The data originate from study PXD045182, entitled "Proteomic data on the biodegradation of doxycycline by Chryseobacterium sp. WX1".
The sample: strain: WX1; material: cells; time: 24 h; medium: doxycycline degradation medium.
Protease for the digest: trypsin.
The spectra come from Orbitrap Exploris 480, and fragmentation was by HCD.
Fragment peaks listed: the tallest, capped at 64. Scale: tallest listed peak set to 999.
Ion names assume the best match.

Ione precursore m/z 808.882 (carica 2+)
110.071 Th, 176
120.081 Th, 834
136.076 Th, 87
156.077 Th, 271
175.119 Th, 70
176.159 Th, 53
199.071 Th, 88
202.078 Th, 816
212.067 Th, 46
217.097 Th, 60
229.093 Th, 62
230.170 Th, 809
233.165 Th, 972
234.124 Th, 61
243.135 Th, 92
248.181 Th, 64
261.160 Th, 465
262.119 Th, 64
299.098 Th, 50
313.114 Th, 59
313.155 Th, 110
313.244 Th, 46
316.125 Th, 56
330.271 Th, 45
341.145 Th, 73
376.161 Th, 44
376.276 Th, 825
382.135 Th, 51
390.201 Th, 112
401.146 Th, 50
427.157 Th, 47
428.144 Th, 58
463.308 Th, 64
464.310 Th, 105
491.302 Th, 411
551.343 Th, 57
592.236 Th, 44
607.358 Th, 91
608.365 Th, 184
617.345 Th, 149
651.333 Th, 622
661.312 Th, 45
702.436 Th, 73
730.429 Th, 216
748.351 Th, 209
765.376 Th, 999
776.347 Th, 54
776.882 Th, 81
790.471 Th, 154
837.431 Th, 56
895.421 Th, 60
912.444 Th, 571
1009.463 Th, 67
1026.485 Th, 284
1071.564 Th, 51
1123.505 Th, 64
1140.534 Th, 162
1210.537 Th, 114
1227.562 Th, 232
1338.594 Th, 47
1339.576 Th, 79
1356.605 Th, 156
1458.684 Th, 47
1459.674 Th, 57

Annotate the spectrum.
765.376 = y4, 233.165 = a2, 120.081 = immonium F, 376.276 = y1, 230.170 = whole tag, 651.333 = y3, 912.444 = y5, 261.160 = b2, 491.302 = y2, 1026.485 = y6, 1227.562 = y8, 748.351 = y4-NH3, 1140.534 = y7, 1356.605 = y9, 1210.537 = y8-NH3, 390.201 = b3, 243.135 = internal LE, 1339.576 = y9-NH3, 1009.463 = y6-NH3, 262.119 = internal NF, 1123.505 = y7-NH3, 229.093 = internal NN, 234.124 = internal NF-CO, 895.421 = y5-NH3, 316.125 = internal SNN, 1338.594 = y9-H2O, 376.161 = internal NNF

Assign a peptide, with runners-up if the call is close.
FLESNNFNC[Carbamidomethyl]DK[TMT6plex]
Confidence: 99%

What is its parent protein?
Response regulator transcription factor (EU348_02255, A0A411DI53, Chryseobacterium indologenes), residues 19 to 29.

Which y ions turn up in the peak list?
y1, y2, y3, y4, y5, y6, y7, y8 and y9.

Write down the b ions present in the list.
b2 and b3.